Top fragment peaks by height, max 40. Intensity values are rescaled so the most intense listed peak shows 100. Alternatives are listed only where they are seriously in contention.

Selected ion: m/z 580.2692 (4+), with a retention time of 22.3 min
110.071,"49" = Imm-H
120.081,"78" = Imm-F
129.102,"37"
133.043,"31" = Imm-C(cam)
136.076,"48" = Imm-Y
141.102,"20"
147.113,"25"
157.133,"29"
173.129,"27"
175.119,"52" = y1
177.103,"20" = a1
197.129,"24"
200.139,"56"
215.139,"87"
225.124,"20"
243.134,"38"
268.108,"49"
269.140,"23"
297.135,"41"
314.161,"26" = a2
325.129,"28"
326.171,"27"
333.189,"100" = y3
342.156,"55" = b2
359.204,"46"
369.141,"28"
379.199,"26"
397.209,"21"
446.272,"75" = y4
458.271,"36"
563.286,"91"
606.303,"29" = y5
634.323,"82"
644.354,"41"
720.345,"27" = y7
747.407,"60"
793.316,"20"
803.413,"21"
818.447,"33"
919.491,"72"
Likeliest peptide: (+57.02)-FHPGDVIYHTTDGTGGC(+57.02)ISAR
Confidence: 0.30
Other possibilities: FH(+57.02)PGDVIYHTTDGTGGC(+57.02)ISAR - 0.05; other - 0.65
Precursor neutral mass: 2317.048 Da

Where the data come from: The material is from Homo sapiens. The sample: material: sputum. Enzyme used for proteolysis: trypsin. Spectra were acquired on Q Exactive HF.